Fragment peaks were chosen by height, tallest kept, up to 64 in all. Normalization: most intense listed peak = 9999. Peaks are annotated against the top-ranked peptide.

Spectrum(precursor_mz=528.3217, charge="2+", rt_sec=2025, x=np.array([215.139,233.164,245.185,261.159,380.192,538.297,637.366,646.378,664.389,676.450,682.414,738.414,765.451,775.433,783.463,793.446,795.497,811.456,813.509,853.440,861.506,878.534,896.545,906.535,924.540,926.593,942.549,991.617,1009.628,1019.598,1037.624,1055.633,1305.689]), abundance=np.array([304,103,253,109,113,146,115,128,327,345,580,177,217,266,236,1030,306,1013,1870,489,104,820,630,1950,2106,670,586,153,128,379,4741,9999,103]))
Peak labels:
215.139,a2
245.185,y2
380.192,b3
646.378,b5-H2O
664.389,b5
676.450,y5
783.463,a6
793.446,b6-H2O
811.456,b6
813.509,y6
896.545,a7
906.535,b7-H2O
924.540,b7
926.593,y7
1055.633,p
Top hit: ELHRKFLL
Confidence in the match: very strong
Formula: C50H82N14O11; Mass error: +0.1 ppm; Matched intensity: 69%; Backbone bonds with an ion: 6 of 7; Protein's organism: Homo sapiens; Precursor neutral mass: 1054.629 Da

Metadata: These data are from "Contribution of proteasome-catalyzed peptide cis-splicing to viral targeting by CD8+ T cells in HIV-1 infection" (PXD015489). The sample is from Homo sapiens. Sample conditions: strain: C8166; material: T cell line cells; treatment: uninfected; extract: HLA class I-bound peptides (W6/32 immunoprecipitation). The peptides went into the measurement without being digested by a protease. Acquisition instrument: Orbitrap Fusion Lumos.